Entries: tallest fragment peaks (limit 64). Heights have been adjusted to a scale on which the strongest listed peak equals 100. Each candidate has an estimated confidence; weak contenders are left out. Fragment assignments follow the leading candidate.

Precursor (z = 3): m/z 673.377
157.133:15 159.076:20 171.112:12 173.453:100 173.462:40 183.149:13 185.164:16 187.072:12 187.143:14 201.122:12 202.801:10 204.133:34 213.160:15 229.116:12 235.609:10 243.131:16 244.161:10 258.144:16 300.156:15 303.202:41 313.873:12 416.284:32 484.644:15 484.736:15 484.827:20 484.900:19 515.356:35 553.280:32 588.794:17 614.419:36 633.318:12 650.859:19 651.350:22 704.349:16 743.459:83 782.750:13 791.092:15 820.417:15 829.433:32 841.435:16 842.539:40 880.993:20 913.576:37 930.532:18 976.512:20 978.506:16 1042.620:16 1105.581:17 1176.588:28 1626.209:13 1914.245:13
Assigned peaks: b2 (159.076), internal AV (171.112), internal VL-CO (185.164), internal DL-CO (201.122), y2 (204.133), internal VL (213.160), internal DL (229.116), b3 (258.144), internal EAV (300.156), y3 (303.202), y4 (416.284), y5 (515.356), b10++ (553.280), b11++ (588.794), y6 (614.419), y7 (743.459), b8 (829.433), y8 (842.539), y16++ (880.993), y9 (913.576), y17++ (930.532), b9 (976.512), y10 (1042.620), b11 (1176.588)
Sequences that fit: {"SAVSQKDLFEAVEVVLVGK": "99%"}
Mods: none
Elemental formula: C91H152N22O29
Calculated monoisotopic mass: 2017.1096 Da
Explained intensity: 56%
Backbone bonds with an ion: 12 of 18
Precursor neutral mass: 2017.109 Da

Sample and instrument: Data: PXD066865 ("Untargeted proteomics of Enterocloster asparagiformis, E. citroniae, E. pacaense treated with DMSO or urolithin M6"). Sample conditions: material: cell lysate; treatment: vehicle (DMSO); time: 4 h. Digestion was done with trypsin. The mass spectrometer was Orbitrap Fusion.